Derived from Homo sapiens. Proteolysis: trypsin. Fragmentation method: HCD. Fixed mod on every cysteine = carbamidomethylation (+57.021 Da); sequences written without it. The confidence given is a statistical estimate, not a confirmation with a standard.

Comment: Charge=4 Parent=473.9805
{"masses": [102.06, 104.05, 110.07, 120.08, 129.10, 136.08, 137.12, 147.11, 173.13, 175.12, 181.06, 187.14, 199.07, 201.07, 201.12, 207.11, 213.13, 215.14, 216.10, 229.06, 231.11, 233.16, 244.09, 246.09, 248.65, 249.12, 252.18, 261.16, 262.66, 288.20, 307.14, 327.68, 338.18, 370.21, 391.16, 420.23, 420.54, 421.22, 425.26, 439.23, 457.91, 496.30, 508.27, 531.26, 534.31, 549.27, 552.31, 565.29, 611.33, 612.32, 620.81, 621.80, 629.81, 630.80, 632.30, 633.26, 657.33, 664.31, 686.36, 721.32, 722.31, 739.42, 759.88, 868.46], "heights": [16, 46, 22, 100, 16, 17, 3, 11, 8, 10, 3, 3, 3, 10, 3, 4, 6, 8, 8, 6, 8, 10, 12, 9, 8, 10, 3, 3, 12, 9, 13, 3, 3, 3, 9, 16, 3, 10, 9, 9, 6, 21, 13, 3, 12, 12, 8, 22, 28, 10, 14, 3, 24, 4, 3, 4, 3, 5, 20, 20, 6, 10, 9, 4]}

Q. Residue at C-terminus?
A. Arginine, written R.

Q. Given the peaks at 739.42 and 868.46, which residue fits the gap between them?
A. The two peaks differ by 129.04; this matches glutamate (E), residue mass 129.04.

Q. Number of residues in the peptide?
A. A total of 15 residues.

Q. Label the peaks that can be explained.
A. 175.12 y1 +R, 288.20 y2 +L, 425.26 y3 +H, 213.13 y3++, 496.30 y4 +A, 248.65 y4++, 611.33 y5 +N(deam), 739.42 y6 +K, 370.21 y6++, 868.46 y7 +E, 508.27 y8++ +F, 565.29 y9++ +N, 629.81 y10++ +E, 686.36 y11++ +L, 457.91 y11+++, 759.88 y12++ +F, 246.09 b2 +MN, 620.81 y10-H2O++, 229.06 b2-NH3, 216.10 NE-CO internal, 233.16 FL-CO internal, 244.09 NE internal, 261.16 FL internal, 391.16 NEF internal, 102.06 immonium E, 104.05 immonium M, 110.07 immonium H, 120.08 immonium F

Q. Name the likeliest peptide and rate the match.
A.
1) MNEFLENFEKN(deam)AHLR 0.99

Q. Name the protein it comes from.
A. Protein NipSnap homolog 3A (NIPSNAP3A, Q9UFN0), residues 49 to 63.

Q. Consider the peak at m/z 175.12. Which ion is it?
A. The annotation at m/z 175.12 is y1, which stands for the last residue (R), charge 1+.

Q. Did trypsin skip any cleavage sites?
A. 1, C-terminal to K10.

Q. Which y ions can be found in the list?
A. y1, y2, y3, y4, y5, y6, y7, y8, y9, y10, y11 and y12.